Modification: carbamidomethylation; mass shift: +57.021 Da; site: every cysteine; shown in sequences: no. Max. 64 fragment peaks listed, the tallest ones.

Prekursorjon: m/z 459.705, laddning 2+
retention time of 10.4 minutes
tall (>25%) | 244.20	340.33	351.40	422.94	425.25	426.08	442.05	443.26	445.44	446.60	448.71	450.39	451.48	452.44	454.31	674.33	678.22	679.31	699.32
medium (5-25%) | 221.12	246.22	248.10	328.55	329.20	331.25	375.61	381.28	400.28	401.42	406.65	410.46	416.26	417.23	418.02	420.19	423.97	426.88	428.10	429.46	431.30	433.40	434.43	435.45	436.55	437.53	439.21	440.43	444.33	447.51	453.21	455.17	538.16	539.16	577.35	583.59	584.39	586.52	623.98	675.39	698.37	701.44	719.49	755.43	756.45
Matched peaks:
y2 +VK	246.22
y4 +YE	538.16
y5 +C	698.37
y6 +G	755.43
b2 +YG	221.12
b3 +C	381.28
Assignment: YGCYEVK
Posterior probability: 90%
Alternatives: n/a
Formula: C41H59N9O13S; Monoisotopic mass: 917.3953 Da; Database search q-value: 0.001; Measured neutral mass: 917.395 Da; Stretches of unproven order: Y4-E5, V6-K7

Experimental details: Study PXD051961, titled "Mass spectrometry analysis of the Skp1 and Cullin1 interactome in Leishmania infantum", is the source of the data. Sample: Leishmania infantum. Sample details: material: promastigote cells; genotype: parental Cas9 T7 (untagged control); treatment: anti-myc pull-down, no bait (control); extract: anti-myc immunoprecipitate, on-bead tryptic digest. Peptides were generated by digestion with trypsin. Mass spectrometer LTQ Orbitrap Velos, fragmentation CID. Fragment m/z values are accurate only to about 0.5.